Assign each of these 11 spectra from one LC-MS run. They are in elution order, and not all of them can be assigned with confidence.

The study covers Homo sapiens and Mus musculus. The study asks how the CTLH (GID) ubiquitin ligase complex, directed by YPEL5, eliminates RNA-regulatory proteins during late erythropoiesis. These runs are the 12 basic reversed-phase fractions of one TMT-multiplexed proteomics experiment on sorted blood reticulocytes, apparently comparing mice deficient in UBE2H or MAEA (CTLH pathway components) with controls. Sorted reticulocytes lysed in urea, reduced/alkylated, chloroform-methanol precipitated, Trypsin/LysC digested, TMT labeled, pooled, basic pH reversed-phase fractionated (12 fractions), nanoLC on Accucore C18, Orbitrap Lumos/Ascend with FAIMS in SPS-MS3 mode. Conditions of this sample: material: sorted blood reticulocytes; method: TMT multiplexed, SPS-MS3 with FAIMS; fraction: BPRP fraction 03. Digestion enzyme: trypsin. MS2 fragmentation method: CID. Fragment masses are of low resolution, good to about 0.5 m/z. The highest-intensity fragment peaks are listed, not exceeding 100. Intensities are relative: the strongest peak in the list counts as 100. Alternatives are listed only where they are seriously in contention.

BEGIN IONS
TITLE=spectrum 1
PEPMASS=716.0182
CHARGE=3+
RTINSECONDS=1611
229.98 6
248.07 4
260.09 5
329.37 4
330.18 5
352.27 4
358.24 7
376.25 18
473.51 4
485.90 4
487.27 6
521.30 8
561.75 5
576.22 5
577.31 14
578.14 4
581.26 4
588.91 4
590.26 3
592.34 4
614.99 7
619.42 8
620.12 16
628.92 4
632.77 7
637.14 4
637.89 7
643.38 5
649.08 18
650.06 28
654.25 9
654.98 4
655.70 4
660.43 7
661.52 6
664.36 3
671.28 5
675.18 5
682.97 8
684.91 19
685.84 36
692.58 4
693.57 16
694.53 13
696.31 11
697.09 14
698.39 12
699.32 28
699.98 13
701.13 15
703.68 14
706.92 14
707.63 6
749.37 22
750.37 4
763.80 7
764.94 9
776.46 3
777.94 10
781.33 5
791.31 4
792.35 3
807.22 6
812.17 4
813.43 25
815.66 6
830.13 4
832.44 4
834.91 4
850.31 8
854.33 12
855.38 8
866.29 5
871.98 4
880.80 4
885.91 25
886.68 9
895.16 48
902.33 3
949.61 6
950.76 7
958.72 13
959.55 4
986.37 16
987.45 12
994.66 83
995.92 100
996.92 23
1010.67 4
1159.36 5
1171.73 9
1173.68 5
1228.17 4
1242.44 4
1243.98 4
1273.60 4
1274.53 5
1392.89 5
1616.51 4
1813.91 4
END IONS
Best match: [+229.1629]-QYVETHWC[+57.0215]AQSEK[+229.1629] with a sodium ion in place of a proton (+21.982 Da); the site is not settled [90%]
Assigned peaks: 376.25 (y1 +K[+229.1629]) | 813.43 (y5) | 487.27 (y6^2 +C[+57.0215]) | 649.08 (y8^2 +HW) | 699.32 (y9^2 +T) | 763.80 (y10^2 +E) | 895.16 (y12^2 +YV) | 521.30 (b2 +[+229.1629]-QY) | 620.12 (b3 +V) | 749.37 (b4 +E) | 850.31 (b5 +T) | 1173.68 (b7 +HW) | 832.44 (b5-H2O) | 330.18 (a1) | 592.34 (a3) | 885.91 (b12^2 or y12-H2O^2) | 750.37 (b4 iso1)

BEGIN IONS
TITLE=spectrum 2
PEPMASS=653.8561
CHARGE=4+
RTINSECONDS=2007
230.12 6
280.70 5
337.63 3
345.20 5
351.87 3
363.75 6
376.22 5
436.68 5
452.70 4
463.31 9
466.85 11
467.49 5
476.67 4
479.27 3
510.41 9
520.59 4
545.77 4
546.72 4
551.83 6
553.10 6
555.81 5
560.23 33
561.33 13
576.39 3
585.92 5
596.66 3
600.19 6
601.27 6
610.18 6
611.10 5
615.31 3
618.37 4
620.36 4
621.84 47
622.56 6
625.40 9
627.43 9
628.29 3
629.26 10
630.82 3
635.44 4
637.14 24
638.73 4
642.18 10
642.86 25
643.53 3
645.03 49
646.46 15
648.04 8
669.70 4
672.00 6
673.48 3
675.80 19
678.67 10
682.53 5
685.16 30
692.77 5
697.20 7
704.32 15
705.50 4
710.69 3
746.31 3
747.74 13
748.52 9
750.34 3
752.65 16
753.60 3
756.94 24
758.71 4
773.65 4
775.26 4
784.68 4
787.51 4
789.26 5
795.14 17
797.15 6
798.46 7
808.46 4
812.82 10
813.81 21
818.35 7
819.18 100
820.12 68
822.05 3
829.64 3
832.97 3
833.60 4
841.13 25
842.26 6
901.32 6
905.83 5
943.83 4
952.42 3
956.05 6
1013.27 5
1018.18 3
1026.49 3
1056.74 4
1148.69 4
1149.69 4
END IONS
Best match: no peptide assigned

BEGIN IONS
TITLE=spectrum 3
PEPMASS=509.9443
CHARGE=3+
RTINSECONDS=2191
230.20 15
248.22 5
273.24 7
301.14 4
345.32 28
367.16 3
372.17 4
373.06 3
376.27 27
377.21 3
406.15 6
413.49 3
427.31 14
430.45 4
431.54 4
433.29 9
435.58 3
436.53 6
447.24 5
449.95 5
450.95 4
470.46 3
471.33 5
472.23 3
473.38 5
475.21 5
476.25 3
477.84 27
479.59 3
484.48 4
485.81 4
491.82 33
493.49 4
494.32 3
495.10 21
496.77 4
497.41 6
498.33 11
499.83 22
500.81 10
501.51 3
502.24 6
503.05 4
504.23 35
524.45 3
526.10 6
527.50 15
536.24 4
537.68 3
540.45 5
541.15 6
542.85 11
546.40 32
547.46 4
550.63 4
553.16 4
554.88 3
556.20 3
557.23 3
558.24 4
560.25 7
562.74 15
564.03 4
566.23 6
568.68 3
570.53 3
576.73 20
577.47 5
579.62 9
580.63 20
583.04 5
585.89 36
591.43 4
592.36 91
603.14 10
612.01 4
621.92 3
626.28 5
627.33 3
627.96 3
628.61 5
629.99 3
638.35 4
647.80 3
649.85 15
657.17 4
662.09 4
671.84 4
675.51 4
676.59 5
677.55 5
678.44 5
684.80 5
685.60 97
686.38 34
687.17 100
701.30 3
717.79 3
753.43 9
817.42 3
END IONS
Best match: [+229.1629]-DVWSNEAVK[+229.1629] + a sodium ion in place of a proton (+21.982 Da) (site open) [90%]
Assigned peaks: 376.27 (y1 +K[+229.1629]) | 546.40 (y3 +AV) | 542.85 (y7^2) | 592.36 (y8^2 +V) | 345.32 (b1 +[+229.1629]-D) | 491.82 (b6^2) | 527.50 (b7^2 +A) | 576.73 (b8^2 +V) | 504.23 (parent-H2O^3) | 377.21 (y1 iso1) | 547.46 (y3 iso1)

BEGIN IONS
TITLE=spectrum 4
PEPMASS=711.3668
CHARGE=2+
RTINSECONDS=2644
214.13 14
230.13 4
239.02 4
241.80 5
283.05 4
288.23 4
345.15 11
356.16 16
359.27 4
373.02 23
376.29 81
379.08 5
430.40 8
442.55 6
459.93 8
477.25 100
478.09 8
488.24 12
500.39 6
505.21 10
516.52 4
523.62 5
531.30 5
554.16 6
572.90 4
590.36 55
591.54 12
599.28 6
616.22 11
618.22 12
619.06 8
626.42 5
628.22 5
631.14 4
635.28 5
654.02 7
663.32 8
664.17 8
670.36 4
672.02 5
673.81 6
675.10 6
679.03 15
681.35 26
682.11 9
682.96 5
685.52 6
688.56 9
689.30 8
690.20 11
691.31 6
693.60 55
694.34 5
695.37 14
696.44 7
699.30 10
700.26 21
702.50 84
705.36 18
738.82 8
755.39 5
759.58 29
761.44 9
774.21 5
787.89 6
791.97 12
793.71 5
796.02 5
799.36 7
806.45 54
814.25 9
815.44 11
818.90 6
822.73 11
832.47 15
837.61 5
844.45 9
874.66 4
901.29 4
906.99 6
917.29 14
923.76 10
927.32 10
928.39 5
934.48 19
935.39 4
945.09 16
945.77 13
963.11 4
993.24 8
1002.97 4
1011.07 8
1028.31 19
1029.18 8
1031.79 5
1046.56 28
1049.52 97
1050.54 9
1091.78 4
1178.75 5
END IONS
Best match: WWDQTDLTK[+229.1629] [99%]
Mass error: +0.1 ppm | Bond coverage: 8 of 8 | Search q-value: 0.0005
Assigned peaks: 376.29 (y1 +K[+229.1629]) | 477.25 (y2 +T) | 590.36 (y3 +L) | 705.36 (y4 +D) | 806.45 (y5 +T) | 934.48 (y6 +Q) | 1049.52 (y7 +D) | 618.22 (y8^2 +W) | 373.02 (b2 +WW) | 488.24 (b3 +D) | 616.22 (b4 +Q) | 1046.56 (b8) | 599.28 (b4-NH3) | 699.30 (b5-H2O) | 700.26 (b5-NH3) | 814.25 (b6-H2O) | 927.32 (b7-H2O) | 1028.31 (b8-H2O) | 345.15 (a2) | 689.30 (a5) | 702.50 (parent-H2O^2) | 478.09 (y2 iso1) | 591.54 (y3 iso1) | 935.39 (y6 iso1) | 1029.18 (b8-H2O iso1) | 1050.54 (y7 iso1)

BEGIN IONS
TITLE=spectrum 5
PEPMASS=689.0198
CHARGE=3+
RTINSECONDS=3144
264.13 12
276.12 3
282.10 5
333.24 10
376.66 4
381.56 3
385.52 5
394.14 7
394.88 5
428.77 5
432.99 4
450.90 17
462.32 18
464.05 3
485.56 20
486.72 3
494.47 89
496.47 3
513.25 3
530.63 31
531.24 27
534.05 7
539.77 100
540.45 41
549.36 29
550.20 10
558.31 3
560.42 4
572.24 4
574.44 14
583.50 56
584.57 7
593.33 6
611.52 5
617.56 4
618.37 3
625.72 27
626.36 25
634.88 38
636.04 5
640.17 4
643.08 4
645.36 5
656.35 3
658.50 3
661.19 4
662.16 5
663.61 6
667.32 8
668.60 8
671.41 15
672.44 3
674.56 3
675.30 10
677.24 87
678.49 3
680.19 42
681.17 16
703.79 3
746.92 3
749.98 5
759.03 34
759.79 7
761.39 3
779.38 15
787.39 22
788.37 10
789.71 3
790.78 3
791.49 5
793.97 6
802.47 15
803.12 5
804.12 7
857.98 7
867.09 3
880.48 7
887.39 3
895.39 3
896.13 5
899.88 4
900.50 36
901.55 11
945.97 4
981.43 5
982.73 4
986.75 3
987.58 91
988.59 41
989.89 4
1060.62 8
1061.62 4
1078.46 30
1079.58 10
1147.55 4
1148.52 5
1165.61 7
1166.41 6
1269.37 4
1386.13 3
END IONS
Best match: [+229.1629]-LGTGNDLSPTTVMSEGTR [99%]
Mass error: +0.7 ppm | Bond coverage: 12 of 17 | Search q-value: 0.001 | Cleavage: one end was not made by the enzyme
Assigned peaks: 276.12 (y2 +TR) | 333.24 (y3 +G) | 462.32 (y4 +E) | 549.36 (y5 +S) | 680.19 (y6 +M) | 779.38 (y7 +V) | 880.48 (y8 +T) | 981.43 (y9 +T) | 1078.46 (y10 +P) | 539.77 (y10^2) | 1165.61 (y11 +S) | 583.50 (y11^2) | 558.31 (b4) | 787.39 (b6 +ND) | 900.50 (b7 +L) | 450.90 (b7^2) | 987.58 (b8 +S) | 494.47 (b8^2) | 759.03 (b13^2) | 802.47 (b14^2 +S) | 761.39 (y7-H2O) | 574.44 (y11-H2O^2) | 634.88 (b11-H2O^2) | 550.20 (y5 iso1) | 681.17 (y6 iso1) | 788.37 (b6 iso1) | 901.55 (b7 iso1) | 988.59 (b8 iso1) | 1079.58 (y10 iso1)

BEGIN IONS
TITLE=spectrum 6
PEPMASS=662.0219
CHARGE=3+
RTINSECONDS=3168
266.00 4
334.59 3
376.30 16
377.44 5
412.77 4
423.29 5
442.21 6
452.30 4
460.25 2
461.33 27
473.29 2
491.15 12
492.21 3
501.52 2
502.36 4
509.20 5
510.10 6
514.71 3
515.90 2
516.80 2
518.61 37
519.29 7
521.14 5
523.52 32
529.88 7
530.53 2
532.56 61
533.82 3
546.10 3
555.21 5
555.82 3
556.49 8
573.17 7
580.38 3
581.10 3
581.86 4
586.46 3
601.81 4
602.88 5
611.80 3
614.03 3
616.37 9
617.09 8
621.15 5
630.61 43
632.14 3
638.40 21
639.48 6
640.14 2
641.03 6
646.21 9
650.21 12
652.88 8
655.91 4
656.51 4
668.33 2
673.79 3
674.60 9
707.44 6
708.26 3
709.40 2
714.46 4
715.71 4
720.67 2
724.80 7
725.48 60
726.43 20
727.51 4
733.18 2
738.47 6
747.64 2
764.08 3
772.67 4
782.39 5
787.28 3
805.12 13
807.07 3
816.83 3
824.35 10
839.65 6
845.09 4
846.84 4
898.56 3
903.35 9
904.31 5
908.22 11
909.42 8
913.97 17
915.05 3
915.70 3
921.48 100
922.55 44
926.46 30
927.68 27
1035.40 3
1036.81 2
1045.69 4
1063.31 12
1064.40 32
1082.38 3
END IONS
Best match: [+229.1629]-D[-18.0106]DILNGSHPVSFDK[+229.1629] [45%] / [+229.1629]-DD[-18.0106]ILNGSHPVSFDK[+229.1629] [45%]
Localization is not certain.
Assigned peaks for the first candidate: 376.30 (y1 +K[+229.1629]) | 491.15 (y2 +D) | 638.40 (y3 +F) | 725.48 (y4 +S) | 824.35 (y5 +V) | 921.48 (y6 +P) | 461.33 (y6^2) | 442.21 (b2 +[+229.1629]-D[-18.0106]D) | 555.21 (b3 +I) | 668.33 (b4 +L) | 782.39 (b5 +N) | 926.46 (b7 +GS) | 1063.31 (b8 +H) | 532.56 (b8^2) | 630.61 (b10^2 +PV) | 805.12 (b13^2 +SFD) | 903.35 (y6-H2O) | 523.52 (b8-H2O^2) | 377.44 (y1 iso1) | 492.21 (y2 iso1) | 639.48 (y3 iso1) | 726.43 (y4 iso1) | 904.31 (y6-H2O iso1) | 922.55 (y6 iso1)

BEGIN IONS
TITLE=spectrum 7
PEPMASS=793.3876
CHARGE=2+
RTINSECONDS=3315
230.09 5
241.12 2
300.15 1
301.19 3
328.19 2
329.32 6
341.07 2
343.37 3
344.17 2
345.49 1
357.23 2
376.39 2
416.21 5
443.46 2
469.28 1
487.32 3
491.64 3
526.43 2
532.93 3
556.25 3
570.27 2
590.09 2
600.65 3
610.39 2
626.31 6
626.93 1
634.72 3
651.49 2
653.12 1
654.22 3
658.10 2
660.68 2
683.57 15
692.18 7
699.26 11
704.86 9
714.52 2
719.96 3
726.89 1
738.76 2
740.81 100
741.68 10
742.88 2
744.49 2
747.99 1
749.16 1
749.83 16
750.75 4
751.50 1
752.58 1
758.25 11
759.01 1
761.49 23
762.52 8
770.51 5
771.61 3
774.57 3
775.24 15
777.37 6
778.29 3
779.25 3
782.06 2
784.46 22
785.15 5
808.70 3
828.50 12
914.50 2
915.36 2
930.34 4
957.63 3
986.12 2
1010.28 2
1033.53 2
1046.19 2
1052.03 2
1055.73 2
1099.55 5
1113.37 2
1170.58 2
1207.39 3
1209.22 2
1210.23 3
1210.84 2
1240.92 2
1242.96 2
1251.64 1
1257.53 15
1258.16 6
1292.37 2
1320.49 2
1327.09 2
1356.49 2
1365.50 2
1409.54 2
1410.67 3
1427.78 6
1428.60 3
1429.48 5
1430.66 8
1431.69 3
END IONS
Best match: [+229.1629]-VSAIVEQSWNDS plus a sodium ion in place of a proton (+21.982 Da), site not determined [90%]
Assigned peaks: 758.25 (y6) | 1099.55 (y9 +IVE) | 1170.58 (y10 +A) | 1257.53 (y11 +S) | 329.32 (b1 +[+229.1629]-V) | 416.21 (b2 +S) | 487.32 (b3 +A) | 699.26 (b5 +IV) | 828.50 (b6 +E) | 301.19 (a1) | 784.46 (parent-H2O^2)

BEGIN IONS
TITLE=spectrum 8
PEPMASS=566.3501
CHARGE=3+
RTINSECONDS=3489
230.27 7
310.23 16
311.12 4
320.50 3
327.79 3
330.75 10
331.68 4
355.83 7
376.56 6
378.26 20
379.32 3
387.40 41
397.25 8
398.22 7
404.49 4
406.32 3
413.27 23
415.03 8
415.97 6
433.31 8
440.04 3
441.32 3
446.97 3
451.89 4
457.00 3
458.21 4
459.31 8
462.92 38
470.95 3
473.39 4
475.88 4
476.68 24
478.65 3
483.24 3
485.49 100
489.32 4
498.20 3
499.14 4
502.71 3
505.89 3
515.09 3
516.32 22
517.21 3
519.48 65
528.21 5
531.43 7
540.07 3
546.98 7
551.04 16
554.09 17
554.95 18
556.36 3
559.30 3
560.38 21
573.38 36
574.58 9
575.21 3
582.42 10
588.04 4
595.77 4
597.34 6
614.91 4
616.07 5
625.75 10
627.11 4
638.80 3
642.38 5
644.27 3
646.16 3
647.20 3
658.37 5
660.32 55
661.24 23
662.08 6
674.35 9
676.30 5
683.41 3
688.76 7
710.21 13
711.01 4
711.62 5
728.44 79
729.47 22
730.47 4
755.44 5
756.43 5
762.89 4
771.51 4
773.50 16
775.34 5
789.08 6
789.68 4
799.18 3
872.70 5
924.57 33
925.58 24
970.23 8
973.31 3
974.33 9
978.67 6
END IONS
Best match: [+229.1629]-QVASIPVLSGGT[-18.0106]K[+229.1629] [90%]
Mass error: -0.3 ppm | Bond coverage: 7 of 12 | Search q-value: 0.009
Assigned peaks: 459.31 (y2 +T[-18.0106]K[+229.1629]) | 516.32 (y3 +G) | 573.38 (y4 +G) | 660.32 (y5 +S) | 330.75 (y5^2) | 773.50 (y6 +L) | 387.40 (y6^2) | 485.49 (y8^2 +PV) | 728.44 (b5) | 413.27 (b6^2 +P) | 924.57 (b7 +V) | 462.92 (b7^2) | 519.48 (b8^2 +L) | 441.32 (y2-H2O) | 642.38 (y5-H2O) | 378.26 (y6-H2O^2) | 597.34 (b4-H2O) | 554.09 (b9-H2O^2) | 582.42 (b10-H2O^2) | 560.38 (parent-H2O^3) | 517.21 (y3 iso1) | 574.58 (y4 iso1) | 661.24 (y5 iso1) | 729.47 (b5 iso1) | 925.58 (b7 iso1)

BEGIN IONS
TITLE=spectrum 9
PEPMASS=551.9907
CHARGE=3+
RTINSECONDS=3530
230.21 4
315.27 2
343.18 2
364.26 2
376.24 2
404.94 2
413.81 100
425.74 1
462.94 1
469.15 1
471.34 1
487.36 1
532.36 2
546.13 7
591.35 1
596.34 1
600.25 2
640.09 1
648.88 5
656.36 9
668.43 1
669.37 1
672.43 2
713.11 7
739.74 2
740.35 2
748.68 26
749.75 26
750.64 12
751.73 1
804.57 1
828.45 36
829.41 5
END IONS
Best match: no peptide assigned

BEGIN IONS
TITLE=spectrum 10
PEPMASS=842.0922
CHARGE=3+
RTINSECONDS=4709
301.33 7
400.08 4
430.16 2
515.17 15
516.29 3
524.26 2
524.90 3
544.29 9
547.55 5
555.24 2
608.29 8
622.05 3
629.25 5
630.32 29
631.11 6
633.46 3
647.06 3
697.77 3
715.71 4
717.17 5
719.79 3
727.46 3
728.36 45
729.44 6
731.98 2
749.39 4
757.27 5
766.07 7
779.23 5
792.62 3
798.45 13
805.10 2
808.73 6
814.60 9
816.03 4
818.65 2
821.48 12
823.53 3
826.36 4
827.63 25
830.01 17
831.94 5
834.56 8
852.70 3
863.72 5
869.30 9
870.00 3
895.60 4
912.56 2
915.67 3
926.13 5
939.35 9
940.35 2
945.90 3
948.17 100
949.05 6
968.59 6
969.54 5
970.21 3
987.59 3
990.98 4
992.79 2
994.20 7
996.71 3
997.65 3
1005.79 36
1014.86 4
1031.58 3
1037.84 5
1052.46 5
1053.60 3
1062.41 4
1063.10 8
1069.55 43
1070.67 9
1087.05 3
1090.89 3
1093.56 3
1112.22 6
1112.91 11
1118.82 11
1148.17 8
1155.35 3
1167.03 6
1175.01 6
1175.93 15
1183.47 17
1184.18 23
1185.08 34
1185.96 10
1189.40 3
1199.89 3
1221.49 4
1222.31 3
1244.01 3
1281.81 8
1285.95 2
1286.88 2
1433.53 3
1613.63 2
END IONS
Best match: no confident match

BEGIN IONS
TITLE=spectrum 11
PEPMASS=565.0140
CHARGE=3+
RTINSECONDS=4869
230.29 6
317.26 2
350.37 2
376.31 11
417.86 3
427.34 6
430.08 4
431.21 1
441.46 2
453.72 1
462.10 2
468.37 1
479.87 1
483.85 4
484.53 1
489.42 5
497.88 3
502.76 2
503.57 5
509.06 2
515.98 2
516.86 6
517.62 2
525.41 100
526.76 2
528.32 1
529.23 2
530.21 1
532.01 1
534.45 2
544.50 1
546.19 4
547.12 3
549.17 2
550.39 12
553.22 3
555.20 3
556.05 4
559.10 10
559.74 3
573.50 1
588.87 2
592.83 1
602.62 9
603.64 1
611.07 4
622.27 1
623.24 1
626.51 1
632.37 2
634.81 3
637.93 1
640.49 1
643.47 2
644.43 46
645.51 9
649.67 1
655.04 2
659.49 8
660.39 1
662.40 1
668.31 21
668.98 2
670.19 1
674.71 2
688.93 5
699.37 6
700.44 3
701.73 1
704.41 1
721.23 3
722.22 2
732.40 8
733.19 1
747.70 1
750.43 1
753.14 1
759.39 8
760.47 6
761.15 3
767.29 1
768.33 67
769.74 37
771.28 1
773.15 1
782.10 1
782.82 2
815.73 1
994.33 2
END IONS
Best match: not identified